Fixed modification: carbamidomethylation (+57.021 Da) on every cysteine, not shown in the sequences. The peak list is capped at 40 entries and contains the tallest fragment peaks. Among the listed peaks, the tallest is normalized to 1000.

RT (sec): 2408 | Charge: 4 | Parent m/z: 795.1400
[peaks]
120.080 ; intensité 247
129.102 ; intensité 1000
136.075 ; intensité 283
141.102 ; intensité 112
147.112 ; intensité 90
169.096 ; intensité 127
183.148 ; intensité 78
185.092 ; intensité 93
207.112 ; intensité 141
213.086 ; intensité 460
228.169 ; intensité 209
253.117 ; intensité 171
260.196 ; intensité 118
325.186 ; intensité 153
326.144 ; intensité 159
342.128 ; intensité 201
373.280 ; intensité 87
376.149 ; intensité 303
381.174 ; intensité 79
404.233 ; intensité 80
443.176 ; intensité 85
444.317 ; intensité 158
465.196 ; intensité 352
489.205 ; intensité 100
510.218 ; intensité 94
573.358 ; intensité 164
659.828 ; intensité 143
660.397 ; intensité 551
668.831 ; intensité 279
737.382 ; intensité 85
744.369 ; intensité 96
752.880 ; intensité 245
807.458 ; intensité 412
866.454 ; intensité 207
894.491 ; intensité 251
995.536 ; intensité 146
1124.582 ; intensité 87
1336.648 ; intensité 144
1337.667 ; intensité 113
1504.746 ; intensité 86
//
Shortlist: {"DFYLCEM[Oxidation]AFPRVKPAPDETSFSEALLK": 0.90}
Elemental formula: C144H217N33O44S2; Share of listed intensity explained: 84%; Taxon: Homo sapiens; Neutral mass: 3176.531 Da
Identified fragments:
120.080  imm. F
129.102  y1-H2O
136.075  imm. Y
141.102  int PA-CO
147.112  y1
169.096  int PA
185.092  int PD-CO
213.086  int PD
228.169  int VK
260.196  y2
342.128  int PDE
373.280  y3
381.174  int PAPD
404.233  y7++
443.176  int PDET
444.317  y4
465.196  int ETSF
510.218  int PAPDE
573.358  y5
659.828  y12-H2O++
660.397  y6
668.831  y12++
744.369  y14-NH3++
752.880  y14++
807.458  y7
866.454  y16++
894.491  y8
995.536  y9
1124.582  y10
1336.648  y12
1504.746  y14

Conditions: The analysed material came from Homo sapiens. Fragmentation | HCD.